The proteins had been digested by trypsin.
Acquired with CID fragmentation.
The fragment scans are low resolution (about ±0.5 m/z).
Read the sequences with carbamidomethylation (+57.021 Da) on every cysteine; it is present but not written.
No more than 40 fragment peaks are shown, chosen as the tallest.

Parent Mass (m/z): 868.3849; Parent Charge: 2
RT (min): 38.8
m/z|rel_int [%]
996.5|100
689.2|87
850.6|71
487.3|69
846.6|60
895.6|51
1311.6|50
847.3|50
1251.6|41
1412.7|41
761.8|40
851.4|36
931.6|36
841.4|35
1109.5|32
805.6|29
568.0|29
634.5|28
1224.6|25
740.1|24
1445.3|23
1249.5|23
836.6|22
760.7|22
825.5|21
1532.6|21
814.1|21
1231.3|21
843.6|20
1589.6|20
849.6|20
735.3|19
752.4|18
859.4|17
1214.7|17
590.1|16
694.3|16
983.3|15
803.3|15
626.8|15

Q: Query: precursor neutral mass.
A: In daltons, 1734.755, from (m/z − 1.00728) × 2.

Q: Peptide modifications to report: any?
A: None.

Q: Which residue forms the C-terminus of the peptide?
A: Lysine, i.e. K.

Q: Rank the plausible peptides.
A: CYTSDITCTFPVSGK
Reliability: 99%

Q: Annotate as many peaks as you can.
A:
ion	m/z
y5+	487.3
y6+	634.5
y7+	735.3
y8+	895.6
y9+	996.5
y10+	1109.5
y11+	1224.6
y12+	1311.6
y13+	1412.7
b6+	740.1
b7+	841.4
b10+	1249.5
b13+	1532.6
b14+	1589.6
b8-H2O+	983.3
b10-H2O+	1231.3
precursor-H2O++	859.4

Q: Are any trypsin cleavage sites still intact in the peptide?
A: It has none.